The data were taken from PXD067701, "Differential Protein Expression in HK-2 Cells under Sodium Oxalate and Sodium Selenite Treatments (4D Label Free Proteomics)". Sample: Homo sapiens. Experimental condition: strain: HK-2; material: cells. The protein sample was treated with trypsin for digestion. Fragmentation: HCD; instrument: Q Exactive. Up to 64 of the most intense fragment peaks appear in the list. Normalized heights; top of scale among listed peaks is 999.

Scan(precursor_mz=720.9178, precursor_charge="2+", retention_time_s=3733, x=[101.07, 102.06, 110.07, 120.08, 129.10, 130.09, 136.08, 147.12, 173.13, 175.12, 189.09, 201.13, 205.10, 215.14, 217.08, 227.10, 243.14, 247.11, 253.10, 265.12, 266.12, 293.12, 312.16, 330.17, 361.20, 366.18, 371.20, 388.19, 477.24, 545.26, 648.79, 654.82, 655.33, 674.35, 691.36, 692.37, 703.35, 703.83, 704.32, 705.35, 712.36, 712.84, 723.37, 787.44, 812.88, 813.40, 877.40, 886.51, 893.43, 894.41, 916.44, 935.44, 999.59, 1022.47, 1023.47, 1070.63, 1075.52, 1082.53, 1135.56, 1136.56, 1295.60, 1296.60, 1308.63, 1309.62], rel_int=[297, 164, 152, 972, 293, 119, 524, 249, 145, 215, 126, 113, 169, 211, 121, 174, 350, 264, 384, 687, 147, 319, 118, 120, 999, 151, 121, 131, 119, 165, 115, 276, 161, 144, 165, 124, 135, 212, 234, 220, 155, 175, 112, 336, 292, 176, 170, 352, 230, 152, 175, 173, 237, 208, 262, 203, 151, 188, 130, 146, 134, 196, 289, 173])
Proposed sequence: LEQALVIEEQLR (prob. 0.90)
Modified residues: none
Molecular formula: C63H109N17O21
Theoretical neutral mass: 1439.7984 Da
Matched intensity: 18%
Bond coverage: 7 of 11
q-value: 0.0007
Order taken from the database: L1-E2, E8-L11
Interpreted peaks:
101.07,Q immonium
102.06,E immonium
175.12,y1
215.14,a2
243.14,b2
371.20,b3
674.35,y5
787.44,y6
886.51,y7
999.59,y8
1070.63,y9